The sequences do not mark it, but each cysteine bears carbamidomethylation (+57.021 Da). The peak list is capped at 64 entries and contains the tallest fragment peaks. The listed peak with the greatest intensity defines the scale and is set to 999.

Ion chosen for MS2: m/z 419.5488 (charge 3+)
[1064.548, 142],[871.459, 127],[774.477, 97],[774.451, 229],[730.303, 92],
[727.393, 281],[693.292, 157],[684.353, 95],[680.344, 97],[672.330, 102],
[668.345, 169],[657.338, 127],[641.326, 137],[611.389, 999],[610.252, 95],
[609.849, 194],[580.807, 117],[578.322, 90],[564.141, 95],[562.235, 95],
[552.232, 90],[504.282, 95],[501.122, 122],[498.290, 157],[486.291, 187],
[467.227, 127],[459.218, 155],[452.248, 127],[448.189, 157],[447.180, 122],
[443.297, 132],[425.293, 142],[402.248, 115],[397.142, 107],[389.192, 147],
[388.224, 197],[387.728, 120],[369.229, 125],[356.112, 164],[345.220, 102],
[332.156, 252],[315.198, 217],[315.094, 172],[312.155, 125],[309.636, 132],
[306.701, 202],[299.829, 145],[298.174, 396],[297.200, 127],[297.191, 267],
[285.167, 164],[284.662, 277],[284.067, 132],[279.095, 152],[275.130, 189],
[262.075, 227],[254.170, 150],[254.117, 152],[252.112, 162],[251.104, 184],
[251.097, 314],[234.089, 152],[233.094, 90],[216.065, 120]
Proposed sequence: GFYDYPAKPAK
How sure: 90%
Molecular formula: C61H85N13O16
Calculated mass: 1255.6237 Da
Matched intensity: 23%
Backbone bonds with an ion: 4 of 10
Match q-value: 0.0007
Source protein: enoyl-CoA hydratase (fadB, Q578S1)
Residues: 602-612
What each peak is:
315.198	y3
443.297	y4
611.389	y6
774.451	y7
387.728	y7^2+
297.191	y3-H2O
298.174	y3-NH3
871.459	y8-H2O

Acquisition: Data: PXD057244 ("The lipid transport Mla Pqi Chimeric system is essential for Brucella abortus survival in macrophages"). Sample origin: Brucella abortus. Experimental condition: material: cell lysate; extract: Strep-tag affinity pull-down of MpcA (MagStrep XT beads). The sample was digested using trypsin. Mass spectrometer used: timsTOF Pro.